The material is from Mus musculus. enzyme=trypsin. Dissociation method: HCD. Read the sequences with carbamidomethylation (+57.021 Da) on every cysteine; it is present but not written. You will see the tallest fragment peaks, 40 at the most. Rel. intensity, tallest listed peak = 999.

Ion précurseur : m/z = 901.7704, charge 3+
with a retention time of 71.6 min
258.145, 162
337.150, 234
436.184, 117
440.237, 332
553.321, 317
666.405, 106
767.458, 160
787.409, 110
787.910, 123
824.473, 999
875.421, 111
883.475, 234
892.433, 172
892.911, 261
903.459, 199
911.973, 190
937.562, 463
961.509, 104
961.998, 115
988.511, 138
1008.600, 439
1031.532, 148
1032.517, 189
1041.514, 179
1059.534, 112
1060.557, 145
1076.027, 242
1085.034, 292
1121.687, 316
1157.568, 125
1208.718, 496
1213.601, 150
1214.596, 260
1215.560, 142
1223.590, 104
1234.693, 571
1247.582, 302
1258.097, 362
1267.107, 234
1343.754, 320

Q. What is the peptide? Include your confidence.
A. AVSGGYSCVTM(+15.99)GGDHSLAIGTIIGHAR
ID confidence: near certain

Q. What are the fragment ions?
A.
| m/z | ion |
|---|---|
| 258.15 | b3 |
| 440.24 | y4 |
| 553.32 | y5 |
| 666.41 | y6 |
| 767.46 | y7 |
| 787.91 | y16²⁺ |
| 824.47 | y8 |
| 903.46 | y18-NH3²⁺ |
| 911.97 | y18²⁺ |
| 937.56 | y9 |
| 961.51 | y19²⁺ |
| 1008.60 | y10 |
| 1032.52 | y20-H2O²⁺ |
| 1041.51 | y20²⁺ |
| 1076.03 | y21-H2O²⁺ |
| 1085.03 | y21²⁺ |
| 1121.69 | y11 |
| 1157.57 | y22-H2O²⁺ |
| 1208.72 | y12 |
| 1214.60 | y24-H2O²⁺ |
| 1223.59 | y24²⁺ |
| 1258.10 | y25-H2O²⁺ |
| 1267.11 | y25²⁺ |

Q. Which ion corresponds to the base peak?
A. It is y8 at m/z 824.473: the last 8 residues (GTIIGHAR), charge 1+.

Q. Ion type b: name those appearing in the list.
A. b3.

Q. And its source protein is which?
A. Arginase-2, mitochondrial (Arg2, O08691), residues 106 to 132.